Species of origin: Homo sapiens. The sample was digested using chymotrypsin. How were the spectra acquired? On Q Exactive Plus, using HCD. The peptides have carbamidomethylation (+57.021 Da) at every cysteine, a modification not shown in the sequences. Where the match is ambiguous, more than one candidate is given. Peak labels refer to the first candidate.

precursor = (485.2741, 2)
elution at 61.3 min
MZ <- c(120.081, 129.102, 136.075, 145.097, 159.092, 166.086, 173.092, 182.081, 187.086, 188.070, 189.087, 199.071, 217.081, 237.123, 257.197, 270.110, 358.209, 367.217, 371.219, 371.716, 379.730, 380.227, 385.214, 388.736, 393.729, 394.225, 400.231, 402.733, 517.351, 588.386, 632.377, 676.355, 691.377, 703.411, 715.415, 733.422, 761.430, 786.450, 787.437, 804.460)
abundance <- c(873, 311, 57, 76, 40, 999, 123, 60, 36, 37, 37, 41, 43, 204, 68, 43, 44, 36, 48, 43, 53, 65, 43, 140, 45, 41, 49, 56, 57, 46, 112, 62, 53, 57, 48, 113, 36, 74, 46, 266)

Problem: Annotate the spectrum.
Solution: 166.09 y1, 237.12 y2, 257.20 b2, 517.35 b4, 632.38 b5, 733.42 b6, 367.22 b6++, 804.46 b7, 402.73 b7++, 715.42 b6-H2O, 358.21 b6-H2O++, 786.45 b7-H2O, 787.44 b7-NH3, 393.73 b7-H2O++, 145.10 internal-TA-CO, 173.09 internal-TA, 189.09 internal-DT-CO, 199.07 internal-DT-H2O, 217.08 internal-DT, 120.08 immonium F

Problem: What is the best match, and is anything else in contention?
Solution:
- KKFLDTAF (almost certain, 99%)

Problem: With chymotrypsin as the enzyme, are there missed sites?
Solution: The enzyme failed to cut after F3 and L4, giving a count of 2.

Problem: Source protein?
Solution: 2-oxoglutarate dehydrogenase-like, mitochondrial (OGDHL, Q9ULD0), residues 993 to 1000.

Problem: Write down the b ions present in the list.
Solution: b2, b4, b5, b6 and b7.